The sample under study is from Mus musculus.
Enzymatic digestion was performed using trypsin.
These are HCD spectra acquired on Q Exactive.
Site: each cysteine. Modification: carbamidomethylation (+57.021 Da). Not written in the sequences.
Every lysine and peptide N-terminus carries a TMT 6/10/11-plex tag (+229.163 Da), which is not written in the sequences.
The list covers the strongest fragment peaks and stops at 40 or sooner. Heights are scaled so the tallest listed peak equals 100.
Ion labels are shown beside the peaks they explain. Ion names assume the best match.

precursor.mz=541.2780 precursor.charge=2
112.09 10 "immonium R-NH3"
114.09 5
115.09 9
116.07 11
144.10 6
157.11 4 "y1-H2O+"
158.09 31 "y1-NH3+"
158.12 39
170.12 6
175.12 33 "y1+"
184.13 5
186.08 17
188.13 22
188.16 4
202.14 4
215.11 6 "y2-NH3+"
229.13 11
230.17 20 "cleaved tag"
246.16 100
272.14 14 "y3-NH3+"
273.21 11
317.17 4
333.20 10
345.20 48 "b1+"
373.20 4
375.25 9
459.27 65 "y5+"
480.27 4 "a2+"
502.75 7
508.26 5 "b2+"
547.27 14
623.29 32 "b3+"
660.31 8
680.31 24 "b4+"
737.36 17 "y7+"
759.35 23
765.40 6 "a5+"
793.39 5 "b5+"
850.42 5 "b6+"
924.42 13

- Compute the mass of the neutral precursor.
  Using (m/z − 1.00728) × 2, the mass is 1080.541 Da.

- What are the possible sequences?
  DYDGIGGR (0.99)

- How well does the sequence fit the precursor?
  Using the theoretical m/z of 541.2774, one obtains an error of +1.1 ppm.

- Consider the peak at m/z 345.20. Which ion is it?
  The peak at m/z 345.20 is b1+: the first residue (D), charge 1+.